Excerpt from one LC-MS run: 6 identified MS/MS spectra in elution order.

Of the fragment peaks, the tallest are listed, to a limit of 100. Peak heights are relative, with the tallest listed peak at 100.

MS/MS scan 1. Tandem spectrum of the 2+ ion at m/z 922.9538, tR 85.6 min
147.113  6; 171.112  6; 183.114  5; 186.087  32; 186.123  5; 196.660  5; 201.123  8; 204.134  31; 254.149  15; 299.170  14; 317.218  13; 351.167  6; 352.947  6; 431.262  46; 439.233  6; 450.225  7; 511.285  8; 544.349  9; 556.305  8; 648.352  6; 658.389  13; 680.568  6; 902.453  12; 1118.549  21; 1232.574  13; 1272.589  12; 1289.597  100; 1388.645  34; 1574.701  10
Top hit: ASIGQVGNTDN[Deamidated]ENINLGK
Reliability: 90%
Intensity explained: 73% | Order taken from the database: A1-V6, N8-D10, N11-E12
Ion assignments: 1289.597 = y12 | 431.262 = y4 | 186.087 = internal GQ | 204.134 = y2 | 254.149 = b3-H2O | 299.170 = internal IGQ | 317.218 = y3 | 658.389 = y6 | 1232.574 = y11 | 902.453 = y8 | 544.349 = y5 | 556.305 = b6 | 201.123 = internal SI | 439.233 = b5-H2O | 147.113 = y1 | 171.112 = internal IG | 183.114 = internal SI-H2O | 186.123 = y2-H2O

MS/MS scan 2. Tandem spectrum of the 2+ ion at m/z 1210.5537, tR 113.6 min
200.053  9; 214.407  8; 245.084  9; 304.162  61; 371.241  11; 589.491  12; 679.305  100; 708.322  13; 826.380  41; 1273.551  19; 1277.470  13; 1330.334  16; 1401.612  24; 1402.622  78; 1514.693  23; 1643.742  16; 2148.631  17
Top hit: ATITNM[Oxidation]GAELGATC[Carbamidomethyl]SVFPYDER via the M+1 peak
Reliability: 90%
Intensity explained: 77% | Order taken from the database: A1-A8, G11-A12, T13-V16, P18-D20, E21-R22
Ion assignments: 679.305 = y5 | 1402.622 = y12 iso1 | 304.162 = y2 | 826.380 = y6 | 1401.612 = y12 | 1514.693 = y13 | 1273.551 = y10 | 1643.742 = y14

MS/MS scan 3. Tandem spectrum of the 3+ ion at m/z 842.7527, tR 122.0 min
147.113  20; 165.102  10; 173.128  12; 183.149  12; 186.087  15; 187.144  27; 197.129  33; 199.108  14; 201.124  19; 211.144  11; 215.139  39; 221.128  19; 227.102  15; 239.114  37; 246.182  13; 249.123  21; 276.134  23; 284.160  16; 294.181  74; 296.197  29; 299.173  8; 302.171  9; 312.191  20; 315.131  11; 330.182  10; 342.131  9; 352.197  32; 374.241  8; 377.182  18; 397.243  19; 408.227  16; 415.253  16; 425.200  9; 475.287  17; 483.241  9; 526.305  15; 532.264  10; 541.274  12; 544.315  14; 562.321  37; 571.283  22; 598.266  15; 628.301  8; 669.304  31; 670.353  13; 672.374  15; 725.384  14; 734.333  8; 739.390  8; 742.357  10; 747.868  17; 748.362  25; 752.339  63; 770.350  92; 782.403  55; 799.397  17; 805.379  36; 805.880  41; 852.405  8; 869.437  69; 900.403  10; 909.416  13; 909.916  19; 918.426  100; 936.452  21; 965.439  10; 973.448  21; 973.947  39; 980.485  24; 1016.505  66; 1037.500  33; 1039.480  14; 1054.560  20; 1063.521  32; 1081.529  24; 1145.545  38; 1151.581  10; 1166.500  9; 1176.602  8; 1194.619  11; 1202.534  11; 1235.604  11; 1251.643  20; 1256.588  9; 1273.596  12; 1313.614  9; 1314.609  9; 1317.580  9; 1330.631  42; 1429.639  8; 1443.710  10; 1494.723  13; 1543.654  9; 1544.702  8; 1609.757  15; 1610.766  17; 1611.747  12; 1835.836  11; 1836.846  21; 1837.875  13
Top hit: THLMDATPLTLGQEFSGYSTQVK via the M+2 peak
Reliability: 99%
Intensity explained: 58% | Order taken from the database: T1-H2, P8-L9
Ion assignments: 770.350 = b7 | 294.181 = internal TPL-H2O | 869.437 = y8 | 1016.505 = y9 | 752.339 = b7-H2O | 782.403 = y7 | 1330.631 = y12 | 215.139 = internal LT | 973.947 = b18-NH3^2+ iso1 | 1145.545 = y10 | 239.114 = b2 | 562.321 = y5 | 197.129 = internal LT-H2O | 1063.521 = b10-H2O | 352.197 = b3 | 669.304 = b6 | 187.144 = internal LT-CO | 980.485 = b9 | 1081.529 = b10 | 973.448 = b18-NH3^2+ | 147.113 = y1 | 312.191 = internal TPL | 1251.643 = b12 | 475.287 = y4 | 186.087 = internal GQ | 598.266 = b5 | 199.108 = internal TP | 725.384 = y6 | 544.315 = y5-H2O | 246.182 = y2 | 541.274 = b10^2+ | 1273.596 = y11 | 183.149 = internal PL-CO | 315.131 = internal GQE | 1194.619 = b11 | 211.144 = internal PL | 532.264 = b10-H2O^2+ | 1443.710 = y13 | 742.357 = a7 | 1314.609 = y12-NH3 iso1 | 483.241 = b4 | 1313.614 = y12-NH3 | 425.200 = b8-H2O^2+ | 1256.588 = y11-NH3 | 852.405 = y8-NH3 | 628.301 = y11-H2O^2+ | 374.241 = y3 | 1176.602 = b11-H2O | 299.173 = internal LGQ

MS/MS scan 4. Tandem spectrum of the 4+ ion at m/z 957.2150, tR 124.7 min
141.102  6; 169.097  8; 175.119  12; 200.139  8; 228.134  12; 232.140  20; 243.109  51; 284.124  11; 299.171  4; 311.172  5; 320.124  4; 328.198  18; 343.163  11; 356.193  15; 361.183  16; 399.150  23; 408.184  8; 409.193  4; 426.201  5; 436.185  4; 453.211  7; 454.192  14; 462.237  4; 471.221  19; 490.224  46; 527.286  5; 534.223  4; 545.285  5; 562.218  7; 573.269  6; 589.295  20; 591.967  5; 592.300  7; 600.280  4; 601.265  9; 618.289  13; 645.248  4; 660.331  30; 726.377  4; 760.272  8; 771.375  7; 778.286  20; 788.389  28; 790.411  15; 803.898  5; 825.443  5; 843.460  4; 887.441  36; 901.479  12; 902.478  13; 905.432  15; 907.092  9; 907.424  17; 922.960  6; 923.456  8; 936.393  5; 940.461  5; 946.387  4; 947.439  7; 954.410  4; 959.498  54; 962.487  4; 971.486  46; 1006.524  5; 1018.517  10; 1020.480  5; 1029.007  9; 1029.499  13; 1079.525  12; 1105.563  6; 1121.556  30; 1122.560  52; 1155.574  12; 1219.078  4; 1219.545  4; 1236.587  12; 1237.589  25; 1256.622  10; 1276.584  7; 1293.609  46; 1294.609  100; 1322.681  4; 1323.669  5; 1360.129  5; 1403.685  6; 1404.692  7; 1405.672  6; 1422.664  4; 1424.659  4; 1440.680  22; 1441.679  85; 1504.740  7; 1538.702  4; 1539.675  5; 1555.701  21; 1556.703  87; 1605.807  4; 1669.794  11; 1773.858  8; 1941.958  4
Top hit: GSITSVQAVYVPADDYTDPAPATTFTHLDATTNLDR via the M+2 peak
Reliability: 99%
Intensity explained: 22% | Order taken from the database: G1-V6, Q7-V9, P12-Y16, P21-A22, A30-D35
Ion assignments: 971.486 = y18^2+ | 887.441 = y16^2+ | 907.424 = y25^3+ iso1 | 790.411 = y7 | 905.432 = y8 | 1155.574 = y10 | 175.119 = y1 | 1079.525 = y20^2+ | 1256.622 = y11 | 1018.517 = y9 | 907.092 = y25^3+ | 1029.007 = y19^2+ | 1773.858 = y16 | 923.456 = y17^2+ iso1 | 1404.692 = y12 iso1 | 1504.740 = y13 | 453.211 = y8^2+ | 592.300 = y16^3+ iso1 | 922.960 = y17^2+ | 1403.685 = y12 | 1360.129 = y25^2+ | 1006.524 = b10 | 825.443 = b9-H2O | 527.286 = b6-H2O | 1020.480 = y19-NH3^2+ | 545.285 = b6 | 591.967 = y16^3+ | 726.377 = b8-H2O | 843.460 = b9 | 1941.958 = y18 | 962.487 = y18-H2O^2+ | 1605.807 = y14

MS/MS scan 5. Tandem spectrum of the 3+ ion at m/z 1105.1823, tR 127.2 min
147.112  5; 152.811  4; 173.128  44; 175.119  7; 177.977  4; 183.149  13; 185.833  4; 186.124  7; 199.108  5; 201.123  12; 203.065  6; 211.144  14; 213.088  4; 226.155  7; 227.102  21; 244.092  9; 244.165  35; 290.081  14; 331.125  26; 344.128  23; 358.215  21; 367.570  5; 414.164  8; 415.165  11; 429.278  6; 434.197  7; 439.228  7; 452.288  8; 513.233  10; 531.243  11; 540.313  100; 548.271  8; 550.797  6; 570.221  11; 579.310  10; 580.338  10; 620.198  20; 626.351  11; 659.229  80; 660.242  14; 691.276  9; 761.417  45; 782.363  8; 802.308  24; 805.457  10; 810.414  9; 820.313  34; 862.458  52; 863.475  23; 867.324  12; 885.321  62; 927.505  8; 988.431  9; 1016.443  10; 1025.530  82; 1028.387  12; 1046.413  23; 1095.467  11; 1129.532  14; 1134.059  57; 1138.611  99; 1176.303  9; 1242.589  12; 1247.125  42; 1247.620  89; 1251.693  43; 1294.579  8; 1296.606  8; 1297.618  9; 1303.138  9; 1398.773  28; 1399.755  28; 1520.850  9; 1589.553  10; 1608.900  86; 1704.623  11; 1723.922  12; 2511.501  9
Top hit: TVSDQC[Carbamidomethyl]EPEPMDAEDPLFILYTSGSTGKPK via the M+1 peak
Reliability: 99%
Intensity explained: 65% | Order taken from the database: T1-V2, S3-Q5, P8-E9, P10-E14, P16-L17, S23-T26, G27-K28
Ion assignments: 1138.611 = y11 | 1247.620 = y23^2+ iso1 | 1608.900 = y15 | 1025.530 = y10 | 1134.059 = y21^2+ | 862.458 = y9 | 761.417 = y8 | 173.128 = a2 | 1251.693 = y12 | 1247.125 = y23^2+ | 244.165 = y2 | 820.313 = b7 | 1398.773 = y13 | 331.125 = internal SDQ | 802.308 = b7-H2O | 1046.413 = b9 | 344.128 = internal PMD | 358.215 = internal PLF | 227.102 = internal EP | 211.144 = internal PL | 290.081 = internal C[Carbamidomethyl]E | 183.149 = internal PL-CO | 1723.922 = y16 | 201.123 = b2 | 1028.387 = b9-H2O | 531.243 = b5 | 570.221 = internal PEPMD | 626.351 = y12^2+ | 415.165 = internal PMDA | 1704.623 = b15 | 513.233 = b5-H2O | 691.276 = b6 | 1303.138 = y24-NH3^2+ | 244.092 = internal DQ | 226.155 = y2-H2O | 186.124 = internal GK | 429.278 = y4 | 203.065 = internal SD | 199.108 = internal EP-CO | 147.112 = y1 | 213.088 = internal DP

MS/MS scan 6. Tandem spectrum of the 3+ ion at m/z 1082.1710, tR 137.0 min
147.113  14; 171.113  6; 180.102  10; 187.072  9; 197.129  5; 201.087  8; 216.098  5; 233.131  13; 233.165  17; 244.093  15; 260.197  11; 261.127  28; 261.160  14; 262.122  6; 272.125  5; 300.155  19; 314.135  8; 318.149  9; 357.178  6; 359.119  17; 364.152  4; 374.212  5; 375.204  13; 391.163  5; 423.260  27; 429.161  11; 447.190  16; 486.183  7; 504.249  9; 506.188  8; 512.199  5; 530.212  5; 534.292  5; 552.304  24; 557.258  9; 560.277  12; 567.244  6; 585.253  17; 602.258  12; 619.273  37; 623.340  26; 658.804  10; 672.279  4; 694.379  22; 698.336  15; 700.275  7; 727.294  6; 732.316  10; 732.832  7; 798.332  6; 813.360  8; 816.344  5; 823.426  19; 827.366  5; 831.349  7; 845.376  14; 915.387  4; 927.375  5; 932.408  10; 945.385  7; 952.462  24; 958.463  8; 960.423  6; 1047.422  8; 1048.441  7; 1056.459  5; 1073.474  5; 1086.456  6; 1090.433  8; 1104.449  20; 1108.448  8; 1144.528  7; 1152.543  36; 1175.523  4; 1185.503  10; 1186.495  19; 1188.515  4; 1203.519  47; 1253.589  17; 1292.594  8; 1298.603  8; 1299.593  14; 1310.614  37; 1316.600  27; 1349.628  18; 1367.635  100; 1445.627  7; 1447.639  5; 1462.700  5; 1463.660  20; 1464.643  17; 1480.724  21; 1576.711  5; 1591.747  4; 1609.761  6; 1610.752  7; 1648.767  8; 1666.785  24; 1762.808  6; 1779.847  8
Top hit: LFNEDPDTDGVIM[Oxidation]IGEIGGTAEEEAAEYIK via the M+2 peak
Reliability: 99%
Intensity explained: 75% | Order taken from the database: L1-F2, P6-D7, M13-I14, A21-E22
Ion assignments: 1367.635 = y13 | 1203.519 = b11 | 619.273 = b5 | 1310.614 = y12 | 1152.543 = y10 | 261.127 = internal IM[Oxidation] | 423.260 = y3 | 1316.600 = b12 | 623.340 = y5 | 552.304 = y4 | 1666.785 = y16 | 952.462 = y8 | 694.379 = y6 | 1480.724 = y14 | 1104.449 = b10 | 300.155 = internal IGE | 823.426 = y7 | 1186.495 = b11-NH3 | 1349.628 = y13-H2O | 359.119 = internal NED | 233.165 = a2 | 585.253 = internal PDTDGV | 1253.589 = y11 | 447.190 = internal M[Oxidation]IGE | 244.093 = internal NE | 261.160 = b2 | 147.113 = y1 | 233.131 = internal IM[Oxidation]-CO | 375.204 = b3 | 429.161 = internal DPDT | 260.197 = y2 | 932.408 = b8 | 1185.503 = b11-H2O | 187.072 = internal GE | 318.149 = internal M[Oxidation]IG | 504.249 = b4 | 1298.603 = b12-H2O | 201.087 = internal AE | 1047.422 = b9 | 1648.767 = y16-H2O | 1292.594 = y12-H2O | 506.188 = internal FNED | 314.135 = internal PDT | 1445.627 = b13-H2O | 1610.752 = y15 iso1 | 831.349 = b7 | 486.183 = internal PDTDG | 1609.761 = y15 | 171.113 = internal IG | 357.178 = internal GEIG | 534.292 = y4-H2O | 272.125 = internal DGV | 1576.711 = b14 | 374.212 = internal IM[Oxidation]I | 1462.700 = y14-H2O | 391.163 = internal FNE | 216.098 = internal GGT | 364.152 = internal AEY | 1175.523 = a11 | 1591.747 = y15-H2O

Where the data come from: Experimental condition: organism: Bdellovibrio bacteriovorus; material: cells; extract: whole cell extract; method: Q Exactive, HCD, 120 min gradient. Enzyme used for proteolysis: trypsin. The method of fragmentation was HCD.